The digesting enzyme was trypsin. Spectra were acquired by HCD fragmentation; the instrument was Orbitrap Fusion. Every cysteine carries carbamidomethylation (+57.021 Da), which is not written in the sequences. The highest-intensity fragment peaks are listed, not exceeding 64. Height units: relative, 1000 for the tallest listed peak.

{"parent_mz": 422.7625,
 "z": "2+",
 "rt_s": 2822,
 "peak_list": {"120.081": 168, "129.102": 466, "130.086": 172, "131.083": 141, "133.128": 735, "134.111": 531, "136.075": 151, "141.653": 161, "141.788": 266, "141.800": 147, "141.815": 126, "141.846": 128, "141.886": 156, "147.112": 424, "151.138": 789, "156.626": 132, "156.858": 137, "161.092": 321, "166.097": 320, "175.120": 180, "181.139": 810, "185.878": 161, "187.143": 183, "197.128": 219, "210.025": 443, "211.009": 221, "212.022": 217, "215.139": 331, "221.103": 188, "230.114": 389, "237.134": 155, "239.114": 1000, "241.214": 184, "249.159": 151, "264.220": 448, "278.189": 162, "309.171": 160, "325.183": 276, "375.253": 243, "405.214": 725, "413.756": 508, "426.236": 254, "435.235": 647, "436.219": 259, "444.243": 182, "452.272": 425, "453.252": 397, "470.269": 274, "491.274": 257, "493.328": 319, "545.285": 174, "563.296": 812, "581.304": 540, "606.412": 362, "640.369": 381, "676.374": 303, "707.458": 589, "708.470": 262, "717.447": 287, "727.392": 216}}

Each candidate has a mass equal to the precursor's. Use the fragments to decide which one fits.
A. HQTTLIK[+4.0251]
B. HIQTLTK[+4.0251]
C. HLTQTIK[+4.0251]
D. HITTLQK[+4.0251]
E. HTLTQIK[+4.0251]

Which one? E, HTLTQIK[+4.0251].

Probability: 0.99
Identified fragments:
mz,ion
133.13,y_1-H2O
134.11,y_1-NH3
151.14,y_1
221.10,b_2-H2O
239.11,b_2
264.22,y_2
375.25,y_3-NH3
413.76,precursor-H2O 2+
435.24,b_4-H2O
444.24,internal-TLTQ
493.33,y_4
563.30,b_5-H2O
581.30,b_5
606.41,y_5
676.37,b_6-H2O
707.46,y_6